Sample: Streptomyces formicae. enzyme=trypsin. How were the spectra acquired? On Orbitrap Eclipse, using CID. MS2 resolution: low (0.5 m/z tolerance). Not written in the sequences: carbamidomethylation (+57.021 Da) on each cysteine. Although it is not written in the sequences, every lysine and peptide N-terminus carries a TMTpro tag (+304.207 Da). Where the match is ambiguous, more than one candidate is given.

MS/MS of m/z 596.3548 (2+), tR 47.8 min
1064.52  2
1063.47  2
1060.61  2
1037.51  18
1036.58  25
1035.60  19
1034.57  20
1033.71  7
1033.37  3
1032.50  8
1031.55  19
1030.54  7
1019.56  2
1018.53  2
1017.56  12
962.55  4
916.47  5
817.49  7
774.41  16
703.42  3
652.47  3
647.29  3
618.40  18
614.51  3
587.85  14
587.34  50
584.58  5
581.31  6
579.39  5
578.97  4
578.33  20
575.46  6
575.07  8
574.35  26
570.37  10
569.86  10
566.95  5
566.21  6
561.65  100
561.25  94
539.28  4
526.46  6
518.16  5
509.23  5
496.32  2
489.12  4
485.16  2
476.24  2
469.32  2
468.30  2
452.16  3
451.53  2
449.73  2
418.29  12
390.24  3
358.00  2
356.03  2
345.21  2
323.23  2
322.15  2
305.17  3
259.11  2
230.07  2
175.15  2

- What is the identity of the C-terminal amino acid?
  Arginine, R.

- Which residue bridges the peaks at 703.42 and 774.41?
  Difference 70.99, in line with alanine (A) (residue mass 71.04).

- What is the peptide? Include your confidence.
  IAEAQVTR [high]

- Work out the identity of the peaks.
  175.15 -> y1; 259.11 -> y2-NH3; 390.24 -> a1; 418.29 -> b1; 574.35 -> y5; 587.34 -> precursor-H2O 2+; 618.40 -> b3; 703.42 -> y6; 774.41 -> y7; 817.49 -> b5; 916.47 -> b6; 1017.56 -> b7; 1018.53 -> b7 isotope

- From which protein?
  Acetoacetyl-CoA synthetase (KY5_1122c, A0A291Q302), residues 18 to 25.

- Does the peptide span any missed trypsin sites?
  None.